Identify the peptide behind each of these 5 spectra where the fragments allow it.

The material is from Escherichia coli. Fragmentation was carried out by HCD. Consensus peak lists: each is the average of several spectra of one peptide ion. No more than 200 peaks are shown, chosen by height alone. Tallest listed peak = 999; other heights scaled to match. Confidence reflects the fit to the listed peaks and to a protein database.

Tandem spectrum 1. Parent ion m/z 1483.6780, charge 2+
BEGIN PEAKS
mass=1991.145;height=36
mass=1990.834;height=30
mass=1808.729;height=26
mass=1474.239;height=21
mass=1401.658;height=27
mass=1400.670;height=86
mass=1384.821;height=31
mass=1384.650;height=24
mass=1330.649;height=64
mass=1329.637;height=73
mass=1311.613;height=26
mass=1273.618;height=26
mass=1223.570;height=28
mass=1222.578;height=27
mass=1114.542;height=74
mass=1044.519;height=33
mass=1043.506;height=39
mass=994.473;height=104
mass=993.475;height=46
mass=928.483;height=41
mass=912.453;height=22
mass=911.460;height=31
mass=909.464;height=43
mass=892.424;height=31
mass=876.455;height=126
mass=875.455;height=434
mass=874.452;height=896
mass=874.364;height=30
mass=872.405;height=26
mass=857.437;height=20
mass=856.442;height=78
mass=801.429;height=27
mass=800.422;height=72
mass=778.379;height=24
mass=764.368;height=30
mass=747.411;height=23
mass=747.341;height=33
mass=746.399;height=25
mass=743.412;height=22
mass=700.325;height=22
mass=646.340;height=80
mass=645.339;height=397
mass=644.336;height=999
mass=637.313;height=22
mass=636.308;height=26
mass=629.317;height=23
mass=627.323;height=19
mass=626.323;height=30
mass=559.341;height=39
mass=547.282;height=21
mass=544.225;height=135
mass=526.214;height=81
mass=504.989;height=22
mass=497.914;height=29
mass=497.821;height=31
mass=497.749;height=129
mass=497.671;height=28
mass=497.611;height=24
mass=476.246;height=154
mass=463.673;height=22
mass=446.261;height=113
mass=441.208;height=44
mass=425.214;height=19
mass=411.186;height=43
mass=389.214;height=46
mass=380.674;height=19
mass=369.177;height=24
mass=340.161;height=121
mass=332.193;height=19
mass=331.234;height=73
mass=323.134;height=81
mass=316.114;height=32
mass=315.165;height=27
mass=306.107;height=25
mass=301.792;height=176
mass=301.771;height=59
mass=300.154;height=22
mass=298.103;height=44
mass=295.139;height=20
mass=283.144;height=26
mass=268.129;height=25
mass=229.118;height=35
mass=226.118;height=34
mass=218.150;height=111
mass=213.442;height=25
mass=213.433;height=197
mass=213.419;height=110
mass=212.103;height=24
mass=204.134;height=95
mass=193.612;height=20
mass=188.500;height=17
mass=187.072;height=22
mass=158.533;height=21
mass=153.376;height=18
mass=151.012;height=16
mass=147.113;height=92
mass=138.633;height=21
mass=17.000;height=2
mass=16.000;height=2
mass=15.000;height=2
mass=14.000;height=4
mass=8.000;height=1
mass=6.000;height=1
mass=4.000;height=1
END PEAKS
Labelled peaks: 644.336 y(7), 645.339 y(7) isotope, 476.246 y(5), 204.134 y(2), 147.113 y(1), 1400.670 y(16), 646.340 y(7) 2nd isotope, 1114.542 y(12), 1329.637 y(15), 800.422 y(9), 1330.649 y(15) isotope, 389.214 y(4), 993.475 b(9)-H2O, 441.208 internal PASGQ, 928.483 y(10), 1043.506 y(11), 226.118 b(2), 1044.519 y(11) isotope, 911.460 y(10)-NH3, 764.368 b(7)-H2O, 626.323 y(7)-H2O, 801.429 y(9) isotope, 315.165 y(3)-NH3, 1401.658 y(16) isotope, 1222.578 y(26)-H3PO4++, 912.453 y(10)-NH3 isotope, 547.282 y(6), 425.214 b(4), 627.323 y(7)-H2O isotope, 332.193 y(3)
Interpretation: QPQAQQTTQTTTT(+79.97)AAGSAADQGVPASGQGK
Assignment confidence: long shot
Next best: QPQAQQTTQTTT(+79.97)TAAGSAADQGVPASGQGK (long shot); QPQAQQTTQT(+79.97)TTTAAGSAADQGVPASGQGK (long shot); QPQAQQTTQTT(+79.97)TTAAGSAADQGVPASGQGK (long shot)
Positional isomers that this scan does not fully resolve.

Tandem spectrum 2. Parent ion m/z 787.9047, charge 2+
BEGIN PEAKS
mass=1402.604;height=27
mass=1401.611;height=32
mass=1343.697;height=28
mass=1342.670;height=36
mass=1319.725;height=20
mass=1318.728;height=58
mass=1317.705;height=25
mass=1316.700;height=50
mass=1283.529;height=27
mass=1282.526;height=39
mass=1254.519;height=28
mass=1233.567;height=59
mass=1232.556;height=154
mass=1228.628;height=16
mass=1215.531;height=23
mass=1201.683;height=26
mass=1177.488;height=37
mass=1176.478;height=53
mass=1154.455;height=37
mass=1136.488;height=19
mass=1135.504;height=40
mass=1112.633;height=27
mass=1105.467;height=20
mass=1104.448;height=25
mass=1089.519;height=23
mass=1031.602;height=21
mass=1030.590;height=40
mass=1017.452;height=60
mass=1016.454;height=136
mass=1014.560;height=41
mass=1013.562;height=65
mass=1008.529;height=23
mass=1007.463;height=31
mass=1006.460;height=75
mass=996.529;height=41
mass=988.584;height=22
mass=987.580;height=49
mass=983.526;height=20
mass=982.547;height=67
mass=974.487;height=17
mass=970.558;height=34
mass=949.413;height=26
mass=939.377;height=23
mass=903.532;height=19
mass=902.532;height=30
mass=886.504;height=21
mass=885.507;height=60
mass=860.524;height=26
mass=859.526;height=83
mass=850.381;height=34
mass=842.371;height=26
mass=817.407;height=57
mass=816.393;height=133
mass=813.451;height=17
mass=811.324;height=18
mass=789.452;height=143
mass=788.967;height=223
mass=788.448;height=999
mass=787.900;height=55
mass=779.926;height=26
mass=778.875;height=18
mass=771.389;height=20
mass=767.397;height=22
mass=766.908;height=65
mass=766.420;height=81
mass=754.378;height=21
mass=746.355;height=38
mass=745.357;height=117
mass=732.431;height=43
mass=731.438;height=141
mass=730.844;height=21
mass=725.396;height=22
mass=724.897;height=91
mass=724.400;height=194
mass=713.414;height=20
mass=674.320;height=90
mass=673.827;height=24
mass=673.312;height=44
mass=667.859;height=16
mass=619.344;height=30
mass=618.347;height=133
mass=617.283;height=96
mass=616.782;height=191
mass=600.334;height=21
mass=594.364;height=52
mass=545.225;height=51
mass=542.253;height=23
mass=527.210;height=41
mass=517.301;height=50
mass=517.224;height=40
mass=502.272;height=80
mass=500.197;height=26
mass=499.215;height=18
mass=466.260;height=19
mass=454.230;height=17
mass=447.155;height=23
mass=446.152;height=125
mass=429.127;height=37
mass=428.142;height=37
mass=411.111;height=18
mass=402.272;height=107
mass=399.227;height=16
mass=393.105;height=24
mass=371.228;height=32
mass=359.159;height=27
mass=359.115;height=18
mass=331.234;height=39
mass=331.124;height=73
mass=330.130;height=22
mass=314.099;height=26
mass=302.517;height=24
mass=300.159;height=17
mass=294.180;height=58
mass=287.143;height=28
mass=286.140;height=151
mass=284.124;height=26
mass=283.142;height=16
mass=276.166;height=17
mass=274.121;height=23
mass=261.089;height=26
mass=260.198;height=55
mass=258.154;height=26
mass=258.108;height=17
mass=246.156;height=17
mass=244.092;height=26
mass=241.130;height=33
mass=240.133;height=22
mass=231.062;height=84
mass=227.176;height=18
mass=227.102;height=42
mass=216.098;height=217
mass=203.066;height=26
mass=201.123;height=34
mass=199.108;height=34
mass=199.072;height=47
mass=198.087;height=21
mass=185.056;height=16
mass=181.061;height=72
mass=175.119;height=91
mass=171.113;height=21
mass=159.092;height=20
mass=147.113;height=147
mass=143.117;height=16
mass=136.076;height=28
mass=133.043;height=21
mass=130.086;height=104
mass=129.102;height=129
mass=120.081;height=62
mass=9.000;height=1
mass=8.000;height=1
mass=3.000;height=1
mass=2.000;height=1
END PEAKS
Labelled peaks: 216.098 b(2), 147.113 y(1), 731.438 y(7), 618.347 y(6), 129.102 y(1)-H2O, 446.152 b(4), 402.272 y(4), 130.086 y(1)-NH3, 331.124 b(3), 1013.562 y(9)-NH3, 885.507 y(8)-NH3, 260.198 y(2), 787.900 p++, 545.225 b(5), 517.301 y(5), 199.072 b(2)-NH3, 732.431 y(7) isotope, 1014.560 y(9)-NH3 isotope, 527.210 b(5)-H2O, 1030.590 y(9), 517.224 a(5), 331.234 y(3), 428.142 b(4)-H2O, 429.127 b(4)-NH3, 1342.670 y(12)-NH3, 619.344 y(6) isotope, 902.532 y(8), 1112.633 y(10)-NH3, 359.159 internal TDAA, 314.099 b(3)-NH3, 447.155 b(4) isotope, 330.130 internal DDV, 198.087 b(2)-H2O, 600.334 y(6)-H2O, 1031.602 y(9) isotope, 886.504 y(8)-NH3 isotope, 713.414 y(7)-H2O, 903.532 y(8) isotope, 359.115 internal QDD, 258.108 internal DAA
Interpretation: SQDDVQK(+43.01)LTDAAIK
Assignment confidence: near certain
Monoisotopic mass: 1573.7948 Da
Explained intensity: 28%
Protein match: Ribosome-recycling factor (frr, P0A805)

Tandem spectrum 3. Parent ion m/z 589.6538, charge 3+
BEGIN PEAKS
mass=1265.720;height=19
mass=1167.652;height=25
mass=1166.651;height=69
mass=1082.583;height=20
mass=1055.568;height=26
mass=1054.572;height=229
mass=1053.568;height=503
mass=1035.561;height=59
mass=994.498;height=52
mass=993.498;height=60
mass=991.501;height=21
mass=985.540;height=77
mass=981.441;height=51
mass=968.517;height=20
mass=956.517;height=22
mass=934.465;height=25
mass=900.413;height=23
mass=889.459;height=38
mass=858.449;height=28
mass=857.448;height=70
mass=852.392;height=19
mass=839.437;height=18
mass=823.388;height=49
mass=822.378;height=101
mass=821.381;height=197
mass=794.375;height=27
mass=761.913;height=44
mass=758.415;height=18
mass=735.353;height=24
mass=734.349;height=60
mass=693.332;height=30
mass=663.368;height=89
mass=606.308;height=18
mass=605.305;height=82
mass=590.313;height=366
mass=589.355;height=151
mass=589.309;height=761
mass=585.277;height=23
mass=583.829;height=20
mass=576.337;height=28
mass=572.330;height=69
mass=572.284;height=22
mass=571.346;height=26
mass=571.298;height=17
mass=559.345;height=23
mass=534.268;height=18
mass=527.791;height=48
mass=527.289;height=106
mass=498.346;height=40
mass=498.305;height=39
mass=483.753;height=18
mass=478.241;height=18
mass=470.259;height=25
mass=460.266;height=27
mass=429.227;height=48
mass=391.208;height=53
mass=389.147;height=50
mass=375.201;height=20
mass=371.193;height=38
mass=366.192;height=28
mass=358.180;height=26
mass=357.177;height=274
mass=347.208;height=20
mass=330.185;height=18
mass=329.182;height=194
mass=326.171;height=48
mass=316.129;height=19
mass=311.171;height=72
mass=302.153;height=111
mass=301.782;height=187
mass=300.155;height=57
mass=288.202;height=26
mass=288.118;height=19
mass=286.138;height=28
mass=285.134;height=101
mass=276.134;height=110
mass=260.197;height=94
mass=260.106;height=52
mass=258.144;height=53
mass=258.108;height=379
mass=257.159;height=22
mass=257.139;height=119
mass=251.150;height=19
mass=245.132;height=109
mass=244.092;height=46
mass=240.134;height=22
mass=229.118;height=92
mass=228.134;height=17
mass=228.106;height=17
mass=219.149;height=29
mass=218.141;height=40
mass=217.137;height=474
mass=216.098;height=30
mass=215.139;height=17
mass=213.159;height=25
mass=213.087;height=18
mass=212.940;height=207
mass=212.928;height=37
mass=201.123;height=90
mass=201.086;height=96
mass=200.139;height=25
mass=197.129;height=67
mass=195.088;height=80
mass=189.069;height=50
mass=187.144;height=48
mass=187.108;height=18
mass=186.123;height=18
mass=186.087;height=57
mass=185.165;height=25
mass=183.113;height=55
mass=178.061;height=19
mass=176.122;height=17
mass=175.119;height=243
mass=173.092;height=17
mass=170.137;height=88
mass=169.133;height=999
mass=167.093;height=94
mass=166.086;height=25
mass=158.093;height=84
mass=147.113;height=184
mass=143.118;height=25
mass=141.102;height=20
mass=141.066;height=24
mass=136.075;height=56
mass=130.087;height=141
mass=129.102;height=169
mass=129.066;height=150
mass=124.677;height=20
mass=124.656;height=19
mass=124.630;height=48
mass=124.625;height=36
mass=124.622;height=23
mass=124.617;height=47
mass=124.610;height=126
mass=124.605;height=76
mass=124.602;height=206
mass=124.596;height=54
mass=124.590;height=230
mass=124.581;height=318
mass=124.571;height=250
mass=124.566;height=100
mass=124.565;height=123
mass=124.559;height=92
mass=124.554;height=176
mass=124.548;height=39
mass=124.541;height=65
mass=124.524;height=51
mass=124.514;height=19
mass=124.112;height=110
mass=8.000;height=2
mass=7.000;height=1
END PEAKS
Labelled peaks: 1053.568 y(10), 217.137 a(2), 258.108 internal GAE, 357.177 internal GAEV, 1054.572 y(10) isotope, 147.113 y(1), 129.102 y(1)-H2O, 130.087 y(1)-NH3, 302.153 b(3), 245.132 b(2), 527.289 y(10)++, 260.197 y(2), 663.368 y(7), 857.448 y(8), 1166.651 y(11), 1035.561 y(10)-H2O, 300.155 internal AEV, 391.208 internal PVH(+57.02), 260.106 internal MGA, 389.147 internal MGAE, 429.227 y(8)++, 527.791 y(10)++ isotope, 761.913 y(15)++, 218.141 a(2) isotope, 216.098 internal GSA, 858.449 y(8) isotope, 576.337 y(6), 358.180 internal GAEV isotope, 1055.568 y(10) 2nd isotope, 1167.652 y(11) isotope, 956.517 y(9), 583.829 y(11)++, 1265.720 y(12), 839.437 y(8)-H2O, 478.241 internal PVH(+57.02)S
Interpretation: LMGAEVIPVH(+57.02)SGSATLK
Assignment confidence: near certain
Monoisotopic mass: 1765.9397 Da
Explained intensity: 29%
Protein match: Tryptophan synthase beta chain (trpB, P0A879)

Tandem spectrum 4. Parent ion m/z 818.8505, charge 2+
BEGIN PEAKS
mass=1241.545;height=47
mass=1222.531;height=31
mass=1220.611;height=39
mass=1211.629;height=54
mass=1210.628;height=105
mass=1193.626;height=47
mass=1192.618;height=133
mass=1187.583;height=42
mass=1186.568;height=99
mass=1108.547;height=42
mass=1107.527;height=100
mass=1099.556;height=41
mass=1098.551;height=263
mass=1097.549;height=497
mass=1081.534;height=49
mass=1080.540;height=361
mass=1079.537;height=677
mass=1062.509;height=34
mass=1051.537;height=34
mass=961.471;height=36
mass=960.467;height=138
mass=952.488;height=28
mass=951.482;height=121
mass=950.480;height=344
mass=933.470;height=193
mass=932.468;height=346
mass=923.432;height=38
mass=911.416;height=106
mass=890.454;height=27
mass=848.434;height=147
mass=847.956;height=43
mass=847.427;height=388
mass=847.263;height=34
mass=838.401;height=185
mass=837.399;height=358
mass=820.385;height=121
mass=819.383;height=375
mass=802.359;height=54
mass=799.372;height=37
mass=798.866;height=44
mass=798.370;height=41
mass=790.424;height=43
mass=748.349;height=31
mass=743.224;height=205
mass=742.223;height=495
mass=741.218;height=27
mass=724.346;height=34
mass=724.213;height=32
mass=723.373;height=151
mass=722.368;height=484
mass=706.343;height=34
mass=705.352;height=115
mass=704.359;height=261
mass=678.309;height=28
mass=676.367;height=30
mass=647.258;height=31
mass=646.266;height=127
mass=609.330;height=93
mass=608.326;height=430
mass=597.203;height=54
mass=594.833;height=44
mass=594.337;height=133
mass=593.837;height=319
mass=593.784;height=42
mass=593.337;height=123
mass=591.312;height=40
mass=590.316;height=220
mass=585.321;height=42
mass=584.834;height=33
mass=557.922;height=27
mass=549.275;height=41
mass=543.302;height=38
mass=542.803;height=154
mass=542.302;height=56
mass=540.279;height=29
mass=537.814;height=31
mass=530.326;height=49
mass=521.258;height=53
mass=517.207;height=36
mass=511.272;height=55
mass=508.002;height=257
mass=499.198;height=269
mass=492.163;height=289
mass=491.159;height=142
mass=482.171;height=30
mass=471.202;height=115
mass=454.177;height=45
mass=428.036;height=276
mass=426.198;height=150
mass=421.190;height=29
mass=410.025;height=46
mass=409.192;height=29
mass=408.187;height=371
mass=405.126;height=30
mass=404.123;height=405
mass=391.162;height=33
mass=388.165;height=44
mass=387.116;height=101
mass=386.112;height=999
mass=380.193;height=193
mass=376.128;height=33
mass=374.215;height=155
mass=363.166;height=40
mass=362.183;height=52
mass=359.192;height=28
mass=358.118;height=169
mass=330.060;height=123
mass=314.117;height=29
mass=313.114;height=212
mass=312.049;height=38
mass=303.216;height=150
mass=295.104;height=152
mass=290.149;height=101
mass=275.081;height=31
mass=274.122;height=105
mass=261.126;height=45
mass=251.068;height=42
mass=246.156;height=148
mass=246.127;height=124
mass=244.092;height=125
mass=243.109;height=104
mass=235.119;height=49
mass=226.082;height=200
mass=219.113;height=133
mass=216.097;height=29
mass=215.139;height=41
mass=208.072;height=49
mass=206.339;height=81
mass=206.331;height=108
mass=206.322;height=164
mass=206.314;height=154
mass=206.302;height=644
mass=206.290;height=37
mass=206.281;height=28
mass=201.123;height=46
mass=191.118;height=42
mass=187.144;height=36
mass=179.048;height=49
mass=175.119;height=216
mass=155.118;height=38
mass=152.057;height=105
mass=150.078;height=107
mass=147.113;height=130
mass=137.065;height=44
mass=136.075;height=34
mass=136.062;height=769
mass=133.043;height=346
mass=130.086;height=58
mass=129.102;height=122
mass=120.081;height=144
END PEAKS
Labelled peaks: 1079.537 y(9)-H2O, 1097.549 y(9), 722.368 y(6), 608.326 y(5), 1080.540 y(9)-H2O isotope, 837.399 y(7), 932.468 y(8)-H2O, 950.480 y(8), 1098.551 y(9) isotope, 175.119 y(1), 226.082 b(2)-H2O, 933.470 y(8)-H2O isotope, 838.401 y(7) isotope, 374.215 y(3), 723.373 y(6) isotope, 246.156 y(2), 120.081 imm F, 1192.618 y(10)-H2O, 244.092 b(2), 951.482 y(8) isotope, 1210.628 y(10), 609.330 y(5) isotope, 511.272 y(4), 1211.629 y(10) isotope, 1081.534 y(9)-H2O 2nd isotope, 1193.626 y(10)-H2O isotope, 549.275 y(9)++, 1099.556 y(9) 2nd isotope, 216.097 a(2), 952.488 y(8) 2nd isotope
Interpretation: ENC(+79.97)IFLDNPHQAR
Assignment confidence: near certain
Monoisotopic mass: 1635.6865 Da
Explained intensity: 30%
Protein match: Type II NADH:quinone oxidoreductase (ndh, P00393)

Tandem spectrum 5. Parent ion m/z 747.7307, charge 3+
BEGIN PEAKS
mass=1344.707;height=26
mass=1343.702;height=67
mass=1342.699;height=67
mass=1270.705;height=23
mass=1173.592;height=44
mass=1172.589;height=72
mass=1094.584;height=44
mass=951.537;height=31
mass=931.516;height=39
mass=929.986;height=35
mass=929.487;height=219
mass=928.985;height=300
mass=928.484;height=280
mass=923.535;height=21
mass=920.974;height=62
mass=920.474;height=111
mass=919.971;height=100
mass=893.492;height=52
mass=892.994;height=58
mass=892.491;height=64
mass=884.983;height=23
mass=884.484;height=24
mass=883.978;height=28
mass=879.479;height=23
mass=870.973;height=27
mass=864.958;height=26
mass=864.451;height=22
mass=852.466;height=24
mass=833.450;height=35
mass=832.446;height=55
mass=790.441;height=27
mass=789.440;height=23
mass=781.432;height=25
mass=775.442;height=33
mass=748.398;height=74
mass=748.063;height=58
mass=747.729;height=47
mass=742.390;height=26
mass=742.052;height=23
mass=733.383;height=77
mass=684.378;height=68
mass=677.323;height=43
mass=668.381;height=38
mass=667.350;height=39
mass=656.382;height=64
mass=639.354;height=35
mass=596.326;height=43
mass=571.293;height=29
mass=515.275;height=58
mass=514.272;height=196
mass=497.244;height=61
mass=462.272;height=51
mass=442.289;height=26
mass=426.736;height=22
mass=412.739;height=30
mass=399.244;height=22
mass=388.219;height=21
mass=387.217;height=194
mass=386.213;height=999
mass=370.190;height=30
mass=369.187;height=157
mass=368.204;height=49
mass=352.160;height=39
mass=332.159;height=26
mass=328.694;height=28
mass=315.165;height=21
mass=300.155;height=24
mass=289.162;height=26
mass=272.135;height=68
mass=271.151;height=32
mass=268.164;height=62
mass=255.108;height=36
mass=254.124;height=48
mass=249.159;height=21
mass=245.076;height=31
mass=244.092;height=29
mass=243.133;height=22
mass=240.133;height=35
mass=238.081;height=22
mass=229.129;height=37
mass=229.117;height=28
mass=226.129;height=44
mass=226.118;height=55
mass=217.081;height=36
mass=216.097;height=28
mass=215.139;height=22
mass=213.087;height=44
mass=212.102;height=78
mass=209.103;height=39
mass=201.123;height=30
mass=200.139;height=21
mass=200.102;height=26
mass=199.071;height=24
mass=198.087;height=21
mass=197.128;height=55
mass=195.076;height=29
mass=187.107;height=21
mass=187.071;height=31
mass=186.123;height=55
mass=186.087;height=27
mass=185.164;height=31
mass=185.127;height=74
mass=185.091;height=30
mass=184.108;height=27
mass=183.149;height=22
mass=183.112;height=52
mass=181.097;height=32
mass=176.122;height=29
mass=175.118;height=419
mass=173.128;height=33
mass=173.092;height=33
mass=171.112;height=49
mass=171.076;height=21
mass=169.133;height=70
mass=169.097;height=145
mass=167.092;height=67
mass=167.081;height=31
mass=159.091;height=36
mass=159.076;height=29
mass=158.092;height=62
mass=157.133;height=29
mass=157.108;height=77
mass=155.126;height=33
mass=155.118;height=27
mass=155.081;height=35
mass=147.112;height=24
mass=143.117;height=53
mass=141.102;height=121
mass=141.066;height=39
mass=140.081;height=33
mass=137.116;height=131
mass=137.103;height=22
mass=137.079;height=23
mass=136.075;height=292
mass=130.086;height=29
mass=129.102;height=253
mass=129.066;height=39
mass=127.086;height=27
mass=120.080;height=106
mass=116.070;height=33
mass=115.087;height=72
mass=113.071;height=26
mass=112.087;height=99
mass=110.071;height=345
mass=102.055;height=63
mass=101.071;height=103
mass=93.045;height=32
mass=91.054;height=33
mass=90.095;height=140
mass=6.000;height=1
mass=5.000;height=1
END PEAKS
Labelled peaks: 175.118 y(1), 110.071 imm H, 136.075 imm Y, 101.071 imm Q, 112.087 imm R-NH3, 733.383 y(6), 157.108 y(1)-H2O, 748.398 p+++ 2nd isotope, 102.055 imm E, 748.063 p+++ isotope, 832.446 y(7), 183.112 b(2)-NH3, 747.729 p+++, 1094.584 y(9), 596.326 y(5), 667.350 b(6)-H2O, 931.516 y(8), 833.450 y(7) isotope, 176.122 y(1) isotope, 742.390 p-NH3+++ isotope, 742.052 p-NH3+++, 137.079 imm Y isotope, 315.165 b(3), 200.139 b(2)
Interpretation: KADEIQIYK(+58.01)YVVHNVAHR
Assignment confidence: very likely
Monoisotopic mass: 2240.1702 Da
Explained intensity: 22%
Protein match: Glutamine synthetase (glnA, P0A9C5)